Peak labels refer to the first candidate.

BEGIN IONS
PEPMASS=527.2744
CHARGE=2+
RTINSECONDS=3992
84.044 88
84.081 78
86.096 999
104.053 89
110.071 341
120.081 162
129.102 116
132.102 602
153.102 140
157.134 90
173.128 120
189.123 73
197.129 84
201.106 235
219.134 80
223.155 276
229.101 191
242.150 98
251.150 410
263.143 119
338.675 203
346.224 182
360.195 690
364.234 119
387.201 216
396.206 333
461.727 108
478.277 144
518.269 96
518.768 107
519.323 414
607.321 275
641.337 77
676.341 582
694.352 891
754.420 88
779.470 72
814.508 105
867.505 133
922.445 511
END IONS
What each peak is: immonium E-18 = 84.04, immonium L/I = 86.10, immonium M = 104.05, immonium H = 110.07, y1 = 132.10, int(PM-28) = 201.11, a2 = 223.16, int(PM) = 229.10, b2 = 251.15, y2 = 263.14, b6-18(2+) = 338.68, b3-18 = 346.22, y3 = 360.20, b3 = 364.23, b7-18(2+) = 387.20, b7(2+) = 396.21, b8(2+) = 461.73, b4 = 478.28, parent-18(2+) = 518.27, parent-18(2+) iso1 = 518.77, b5 = 607.32, b6-18 = 676.34, b6 = 694.35, b8 = 922.45
ID: HLLNESPML, probability 99%
Calculated mass: 1052.5325 Da; Share of listed intensity explained: 80%; Bond coverage: 7 of 8; Species: Homo sapiens; Observed mass: 1052.534 Da

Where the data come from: The sample originates from Homo sapiens. Conditions of this sample: run type: fraction series; strain: SK-N-MC expressing HLA-A*02:01; material: cells; health: Ewing sarcoma; treatment: interferon gamma; dose: 100 IU/mL; time: 24 h; extract: HLA class I peptides (bb7.2 immunoprecipitation); fraction: 2. Keep in mind that nobody digested this sample with a protease before measuring it. Instrument: Orbitrap Fusion; fragmentation: HCD.